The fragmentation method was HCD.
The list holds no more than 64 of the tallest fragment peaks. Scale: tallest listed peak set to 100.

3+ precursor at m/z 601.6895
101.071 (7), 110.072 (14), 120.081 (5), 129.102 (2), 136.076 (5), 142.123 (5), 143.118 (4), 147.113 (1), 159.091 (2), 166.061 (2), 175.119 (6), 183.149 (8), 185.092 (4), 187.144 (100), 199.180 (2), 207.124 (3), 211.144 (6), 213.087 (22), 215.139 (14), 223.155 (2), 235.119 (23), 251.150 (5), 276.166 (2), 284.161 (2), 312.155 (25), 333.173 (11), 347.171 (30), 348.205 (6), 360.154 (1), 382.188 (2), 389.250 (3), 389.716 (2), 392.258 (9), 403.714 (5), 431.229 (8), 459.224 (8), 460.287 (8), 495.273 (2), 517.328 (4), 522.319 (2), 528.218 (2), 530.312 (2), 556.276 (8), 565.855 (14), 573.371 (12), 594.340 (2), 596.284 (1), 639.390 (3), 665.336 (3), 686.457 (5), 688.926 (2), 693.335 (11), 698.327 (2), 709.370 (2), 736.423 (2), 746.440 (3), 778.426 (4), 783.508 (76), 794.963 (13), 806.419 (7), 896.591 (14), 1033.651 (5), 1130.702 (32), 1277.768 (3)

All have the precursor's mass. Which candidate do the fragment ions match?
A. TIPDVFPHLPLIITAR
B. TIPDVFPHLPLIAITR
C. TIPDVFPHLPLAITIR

Chosen: B (TIPDVFPHLPLIAITR). Matched fragment ions of the b and y series: 17 for A, 19 for B and 17 for C.

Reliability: 99%
Annotated peaks:
110.072: imm. H
120.081: imm. F
175.119: y(1)
183.149: internal IP-CO
185.092: internal PD-CO
187.144: a(2)
207.124: internal PH-CO
211.144: internal IP
213.087: internal PD
215.139: b(2)
223.155: internal HL-CO
235.119: internal PH
251.150: internal HL
276.166: y(2)
312.155: internal PDV
348.205: internal PHL
382.188: internal FPH
389.250: y(3)
392.258: y(7)++
459.224: internal PDVF
460.287: y(4)
495.273: internal FPHL
517.328: y(9)++
530.312: y(14)+++
556.276: internal PDVFP
565.855: y(10)++
573.371: y(5)
639.390: y(11)++
686.457: y(6)
688.926: y(12)++
693.335: internal PDVFPH
746.440: y(13)++
783.508: y(7)
794.963: y(14)++
896.591: y(8)
1033.651: y(9)
1130.702: y(10)
1277.768: y(11)